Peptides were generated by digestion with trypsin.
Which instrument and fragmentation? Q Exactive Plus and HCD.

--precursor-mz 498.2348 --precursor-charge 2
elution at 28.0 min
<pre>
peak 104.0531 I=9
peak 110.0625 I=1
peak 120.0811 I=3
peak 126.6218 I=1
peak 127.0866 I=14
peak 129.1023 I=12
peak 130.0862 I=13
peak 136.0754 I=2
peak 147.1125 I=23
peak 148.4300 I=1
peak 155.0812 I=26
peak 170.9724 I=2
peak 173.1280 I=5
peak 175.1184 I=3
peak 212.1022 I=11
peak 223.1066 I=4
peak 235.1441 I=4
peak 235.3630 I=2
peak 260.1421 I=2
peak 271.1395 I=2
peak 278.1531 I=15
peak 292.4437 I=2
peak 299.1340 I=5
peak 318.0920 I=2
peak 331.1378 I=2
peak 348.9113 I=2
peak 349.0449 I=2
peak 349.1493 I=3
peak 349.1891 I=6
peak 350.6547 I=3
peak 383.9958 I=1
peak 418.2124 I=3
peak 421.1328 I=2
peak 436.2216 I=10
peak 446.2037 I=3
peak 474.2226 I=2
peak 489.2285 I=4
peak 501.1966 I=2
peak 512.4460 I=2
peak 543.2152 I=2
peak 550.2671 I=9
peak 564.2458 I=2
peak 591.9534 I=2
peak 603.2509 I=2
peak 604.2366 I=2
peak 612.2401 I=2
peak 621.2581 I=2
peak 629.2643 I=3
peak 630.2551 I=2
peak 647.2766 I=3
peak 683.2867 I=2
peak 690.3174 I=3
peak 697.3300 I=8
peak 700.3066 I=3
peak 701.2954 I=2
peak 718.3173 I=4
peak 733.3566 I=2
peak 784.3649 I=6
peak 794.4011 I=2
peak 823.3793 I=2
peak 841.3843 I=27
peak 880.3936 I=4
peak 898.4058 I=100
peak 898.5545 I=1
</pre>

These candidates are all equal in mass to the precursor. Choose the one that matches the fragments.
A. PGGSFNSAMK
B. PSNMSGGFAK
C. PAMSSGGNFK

(A)

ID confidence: 0.99
Identified fragments:
imm. M 104.0531
imm. F 120.0811
a2 127.0866
y1-H2O 129.1023
y1-NH3 130.0862
y1 147.1125
b2 155.0812
b3 212.1022
y2-H2O 260.1421
a4 271.1395
y2 278.1531
b4 299.1340
int SFN-H2O 331.1378
int SFN 349.1493
y3 349.1891
y4-H2O 418.2124
y4 436.2216
b5 446.2037
p-H2O++ 489.2285
b6-NH3 543.2152
y5 550.2671
b7-H2O 629.2643
b7-NH3 630.2551
b7 647.2766
a8 690.3174
y6 697.3300
b8-H2O 700.3066
b8 718.3173
y7 784.3649
y8-H2O 823.3793
y8 841.3843
y9-H2O 880.3936
y9 898.4058